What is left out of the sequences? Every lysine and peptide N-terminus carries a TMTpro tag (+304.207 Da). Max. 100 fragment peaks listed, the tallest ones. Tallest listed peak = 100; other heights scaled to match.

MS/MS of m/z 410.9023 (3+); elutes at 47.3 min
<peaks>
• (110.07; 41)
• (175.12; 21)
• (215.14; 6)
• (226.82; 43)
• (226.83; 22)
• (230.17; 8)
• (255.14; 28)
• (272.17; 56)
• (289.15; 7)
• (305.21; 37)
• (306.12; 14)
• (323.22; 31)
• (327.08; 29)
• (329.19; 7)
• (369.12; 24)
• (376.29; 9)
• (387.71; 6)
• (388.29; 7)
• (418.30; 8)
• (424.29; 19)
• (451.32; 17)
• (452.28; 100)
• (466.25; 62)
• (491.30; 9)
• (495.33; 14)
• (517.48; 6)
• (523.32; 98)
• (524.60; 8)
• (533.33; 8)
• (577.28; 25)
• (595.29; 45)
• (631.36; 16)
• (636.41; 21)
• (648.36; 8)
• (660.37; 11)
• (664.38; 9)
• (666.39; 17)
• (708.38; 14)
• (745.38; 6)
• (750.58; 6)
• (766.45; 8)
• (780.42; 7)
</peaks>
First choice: FALEGHPR
Match probability: 0.99
Mods: only the fixed ones | Monoisotopic mass: 1229.6841 Da | Intensity explained: 63% | Cleavages seen: 6 of 7 | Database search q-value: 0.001 | Measured neutral mass: 1229.685 Da
Fragment matches: 175.12 = y1 +R; 272.17 = y2 +P; 466.25 = y4 +GH; 595.29 = y5 +E; 708.38 = y6 +L; 452.28 = b1 +F; 523.32 = b2 +A; 636.41 = b3 +L; 255.14 = y2-NH3; 577.28 = y5-H2O; 289.15 = y5-H2O++; 424.29 = a1; 495.33 = a2; 110.07 = H immonium; 305.21 = cleaved tag

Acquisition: The digest was prepared with trypsin. These spectra were measured on Orbitrap Fusion Lumos.